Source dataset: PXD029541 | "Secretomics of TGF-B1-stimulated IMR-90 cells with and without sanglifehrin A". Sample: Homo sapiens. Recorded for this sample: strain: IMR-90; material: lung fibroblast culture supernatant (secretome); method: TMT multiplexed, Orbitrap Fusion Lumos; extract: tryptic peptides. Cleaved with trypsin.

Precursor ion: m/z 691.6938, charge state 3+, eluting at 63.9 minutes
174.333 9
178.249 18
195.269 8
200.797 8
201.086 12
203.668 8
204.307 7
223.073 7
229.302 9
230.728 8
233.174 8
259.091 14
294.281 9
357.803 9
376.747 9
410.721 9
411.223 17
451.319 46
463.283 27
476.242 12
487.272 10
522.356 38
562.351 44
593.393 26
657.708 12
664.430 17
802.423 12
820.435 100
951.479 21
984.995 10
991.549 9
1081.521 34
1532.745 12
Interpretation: [TMTpro]-SAVEEMEAEEAAAK[TMTpro] [almost certain, 99%]
Elemental formula: C75[13C]14H147N17[15N]4O32S; Bond coverage: 8 of 13; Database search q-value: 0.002; Source protein: Dickkopf-related protein 3 (DKK3, Q9UBP4); Protein's organism: Homo sapiens; Measured neutral mass: 2072.060 Da
Fragment annotation: 201.09 is int. EA, 259.09 is int. EE, 451.32 is y1, 463.28 is b2, 522.36 is y2, 562.35 is b3, 593.39 is y3, 664.43 is y4, 802.42 is b5-H2O, 820.44 is b5, 951.48 is b6